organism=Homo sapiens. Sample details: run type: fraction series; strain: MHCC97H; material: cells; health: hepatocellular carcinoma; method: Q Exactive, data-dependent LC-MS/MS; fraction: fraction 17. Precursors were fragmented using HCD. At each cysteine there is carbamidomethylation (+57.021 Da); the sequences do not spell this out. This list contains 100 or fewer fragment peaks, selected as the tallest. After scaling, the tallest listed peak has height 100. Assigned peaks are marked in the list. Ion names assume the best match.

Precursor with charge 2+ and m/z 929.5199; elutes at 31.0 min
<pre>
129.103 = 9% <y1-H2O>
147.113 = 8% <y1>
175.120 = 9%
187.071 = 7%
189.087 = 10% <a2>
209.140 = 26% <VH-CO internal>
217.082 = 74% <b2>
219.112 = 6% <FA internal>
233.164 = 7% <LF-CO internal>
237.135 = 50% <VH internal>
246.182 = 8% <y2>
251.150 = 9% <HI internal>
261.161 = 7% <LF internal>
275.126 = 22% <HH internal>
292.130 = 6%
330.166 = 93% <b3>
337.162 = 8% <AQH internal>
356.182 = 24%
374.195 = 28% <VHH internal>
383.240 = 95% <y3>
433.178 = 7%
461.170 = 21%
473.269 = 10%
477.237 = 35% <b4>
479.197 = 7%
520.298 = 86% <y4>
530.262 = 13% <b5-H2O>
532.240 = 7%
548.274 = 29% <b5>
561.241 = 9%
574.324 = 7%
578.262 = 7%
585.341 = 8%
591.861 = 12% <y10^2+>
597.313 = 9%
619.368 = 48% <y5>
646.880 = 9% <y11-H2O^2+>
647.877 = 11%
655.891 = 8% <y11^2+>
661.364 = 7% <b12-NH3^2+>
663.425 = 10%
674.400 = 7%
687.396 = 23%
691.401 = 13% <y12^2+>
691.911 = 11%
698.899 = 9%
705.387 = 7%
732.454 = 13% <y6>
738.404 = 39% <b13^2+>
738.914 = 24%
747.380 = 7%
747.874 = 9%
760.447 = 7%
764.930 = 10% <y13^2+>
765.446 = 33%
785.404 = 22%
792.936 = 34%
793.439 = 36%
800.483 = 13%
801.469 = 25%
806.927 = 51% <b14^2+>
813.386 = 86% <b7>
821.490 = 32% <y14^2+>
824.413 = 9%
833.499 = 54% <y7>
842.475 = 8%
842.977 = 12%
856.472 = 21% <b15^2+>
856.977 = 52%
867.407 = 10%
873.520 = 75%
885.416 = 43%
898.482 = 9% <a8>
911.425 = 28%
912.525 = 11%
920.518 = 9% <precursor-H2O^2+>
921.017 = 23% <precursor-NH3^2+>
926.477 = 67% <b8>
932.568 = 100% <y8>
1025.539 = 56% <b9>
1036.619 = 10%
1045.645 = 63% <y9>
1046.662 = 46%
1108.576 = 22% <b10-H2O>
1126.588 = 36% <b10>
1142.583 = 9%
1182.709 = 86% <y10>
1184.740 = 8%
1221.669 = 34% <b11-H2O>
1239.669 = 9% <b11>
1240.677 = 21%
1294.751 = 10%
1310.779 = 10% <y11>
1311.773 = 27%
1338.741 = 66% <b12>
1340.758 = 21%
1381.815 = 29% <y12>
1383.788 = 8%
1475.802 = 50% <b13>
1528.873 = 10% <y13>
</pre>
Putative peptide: SELFAQHIVTIVHHVK
Probability correct: 0.99
Modified residues: none; Elemental formula: C86H136N24O22; Share of listed intensity explained: 67%; Protein: Thyroid hormone receptor-associated protein 3 (THRAP3, Q9Y2W1); Protein positions: 624-639; Protein's organism: Homo sapiens; Neutral mass: 1857.025 Da; Order not shown by the fragments: S1-E2